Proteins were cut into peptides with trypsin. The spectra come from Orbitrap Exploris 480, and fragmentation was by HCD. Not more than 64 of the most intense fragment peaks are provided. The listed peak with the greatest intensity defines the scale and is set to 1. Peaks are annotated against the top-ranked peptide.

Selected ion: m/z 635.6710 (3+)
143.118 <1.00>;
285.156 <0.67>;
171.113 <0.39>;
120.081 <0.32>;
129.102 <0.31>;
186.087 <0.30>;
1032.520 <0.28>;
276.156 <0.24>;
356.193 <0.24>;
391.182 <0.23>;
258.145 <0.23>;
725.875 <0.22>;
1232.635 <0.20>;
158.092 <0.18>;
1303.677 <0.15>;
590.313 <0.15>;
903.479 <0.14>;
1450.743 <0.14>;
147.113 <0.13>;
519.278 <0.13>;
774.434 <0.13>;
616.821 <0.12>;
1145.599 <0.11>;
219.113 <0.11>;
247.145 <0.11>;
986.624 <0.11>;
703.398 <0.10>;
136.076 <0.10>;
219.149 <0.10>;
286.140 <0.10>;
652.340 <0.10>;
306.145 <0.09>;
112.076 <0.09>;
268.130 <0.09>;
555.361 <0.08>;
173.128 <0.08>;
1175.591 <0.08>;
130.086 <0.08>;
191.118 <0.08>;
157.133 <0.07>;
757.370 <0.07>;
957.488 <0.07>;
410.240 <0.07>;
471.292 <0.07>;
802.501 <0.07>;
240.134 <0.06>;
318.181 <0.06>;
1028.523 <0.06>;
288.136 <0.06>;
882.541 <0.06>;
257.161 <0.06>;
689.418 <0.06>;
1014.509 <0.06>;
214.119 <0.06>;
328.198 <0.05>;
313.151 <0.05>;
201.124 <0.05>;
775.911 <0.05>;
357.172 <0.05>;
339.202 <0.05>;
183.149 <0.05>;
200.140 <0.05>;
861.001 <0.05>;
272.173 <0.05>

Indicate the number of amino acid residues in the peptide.
18 residues in total.

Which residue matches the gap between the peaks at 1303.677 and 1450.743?
The interval measures 147.066 and matches phenylalanine (F), residue mass 147.068.

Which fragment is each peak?
m/z 147.113: y1 +K
m/z 276.156: y2 +E
m/z 391.182: y3 +N(+0.98)
m/z 519.278: y4 +K
m/z 590.313: y5 +A
m/z 703.398: y6 +L
m/z 774.434: y7 +A
m/z 903.479: y8 +E
m/z 1032.520: y9 +E
m/z 1145.599: y10 +I
m/z 1232.635: y11 +S
m/z 616.821: y11++
m/z 1303.677: y12 +A
m/z 652.340: y12++
m/z 1450.743: y13 +F
m/z 725.875: y13++
m/z 171.113: b2 +AV
m/z 285.156: b3 +N
m/z 356.193: b4 +A
m/z 129.102: y1-H2O
m/z 130.086: y1-NH3
m/z 258.145: y2-H2O
m/z 1014.509: y9-H2O
m/z 268.130: b3-NH3
m/z 143.118: a2
m/z 257.161: a3
m/z 328.198: a4
m/z 158.092: NA-CO internal
m/z 173.128: SI-CO internal
m/z 186.087: NA internal
m/z 191.118: FA-CO internal
m/z 200.140: AK internal
m/z 201.124: SI internal
m/z 214.119: VN internal
m/z 219.113: FA internal
m/z 219.149: VF-CO internal
m/z 247.145: VF internal
m/z 288.136: FAS-H2O internal
m/z 306.145: FAS internal
m/z 318.181: AVF internal
m/z 120.081: F immonium

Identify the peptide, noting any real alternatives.
AVNAVFASIEEALAKN(+0.98)EK - 0.99

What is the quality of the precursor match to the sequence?
The calculated m/z comes out at 635.6703, for an error of +1.1 ppm.

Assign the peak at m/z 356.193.
The annotation at m/z 356.193 is b4, which stands for the first 4 residues (AVNA), charge 1+.

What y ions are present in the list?
y1, y2, y3, y4, y5, y6, y7, y8, y9, y10, y11, y12 and y13.

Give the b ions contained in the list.
b2, b3 and b4.